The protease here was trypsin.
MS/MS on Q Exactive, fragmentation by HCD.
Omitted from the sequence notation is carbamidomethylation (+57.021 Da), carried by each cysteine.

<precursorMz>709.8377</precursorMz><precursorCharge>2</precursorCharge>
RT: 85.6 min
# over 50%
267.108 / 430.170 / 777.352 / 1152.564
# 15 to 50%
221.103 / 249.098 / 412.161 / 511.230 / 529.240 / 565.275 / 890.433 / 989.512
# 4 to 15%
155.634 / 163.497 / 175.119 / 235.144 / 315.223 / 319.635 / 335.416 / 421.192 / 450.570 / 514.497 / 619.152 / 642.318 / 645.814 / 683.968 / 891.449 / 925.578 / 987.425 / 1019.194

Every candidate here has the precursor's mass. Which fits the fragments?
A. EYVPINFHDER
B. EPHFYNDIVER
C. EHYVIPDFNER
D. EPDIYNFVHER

Answer: C, EHYVIPDFNER. For the b and y ions, the match counts are 1 for A, 2 for B, 10 for C and 1 for D.

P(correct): 0.99
Labelled peaks:
777.352 y6
267.108 b2
1152.564 y9
430.170 b3
890.433 y7
989.512 y8
249.098 b2-H2O
529.240 b4
565.275 y4
412.161 b3-H2O
511.230 b4-H2O
175.119 y1
642.318 b5